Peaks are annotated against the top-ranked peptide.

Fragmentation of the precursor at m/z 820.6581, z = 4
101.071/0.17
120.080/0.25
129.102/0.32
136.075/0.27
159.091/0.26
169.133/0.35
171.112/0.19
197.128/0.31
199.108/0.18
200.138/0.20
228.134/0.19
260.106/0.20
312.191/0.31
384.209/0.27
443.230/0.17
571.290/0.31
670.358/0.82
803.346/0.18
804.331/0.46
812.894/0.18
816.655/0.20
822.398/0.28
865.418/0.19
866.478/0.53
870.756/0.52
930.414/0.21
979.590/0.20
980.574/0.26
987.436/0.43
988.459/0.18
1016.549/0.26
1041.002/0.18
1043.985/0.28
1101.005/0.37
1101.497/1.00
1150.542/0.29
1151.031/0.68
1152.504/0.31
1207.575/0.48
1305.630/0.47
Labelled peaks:
- 930.41: y15++
- 987.44: y16++ +N
- 1043.99: y17++ +L
- 1101.50: y18++ +D
- 1151.03: y19++ +V
- 1207.58: y20++ +L
- 1305.63: y22++ +PV
- 870.76: y22+++
- 199.11: b2+ +TP
- 312.19: b3+ +L
- 443.23: b4+ +M
- 571.29: b5+ +Q
- 670.36: b6+ +V
- 866.48: b8+ +PV
- 129.10: y1-H2O+
- 171.11: a2+
- 169.13: VP-CO internal
- 197.13: VP internal
- 228.13: QV internal
- 260.11: MQ internal
- 101.07: Imm-Q
- 136.08: Imm-Y
- 159.09: Imm-W
Matches:
  TPLMQVPVLVDLNGN(+0.98)HLWVNC(+57.02)EQHYSSK, very weak, 35%
  TPLMQVPVLVDLNGNHLWVN(+0.98)C(+57.02)EQHYSSK, very weak, 25%
  TPLMQVPVLVDLN(+0.98)GNHLWVNC(+57.02)EQHYSSK, very weak, 10%
  TPLMQVPVLVDLNGNHLWVNC(+57.02)EQ(+0.98)HYSSK, very weak, 10%
  none of these, very weak, 20%
The site of the modification is ambiguous.
Observed mass: 3278.603 Da

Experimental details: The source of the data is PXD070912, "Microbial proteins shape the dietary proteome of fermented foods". Experimental condition: material: tempeh; extract: SDS lysate, S-Trap tryptic peptides. Protein cleavage by trypsin. Measured on Orbitrap Exploris 480 (HCD).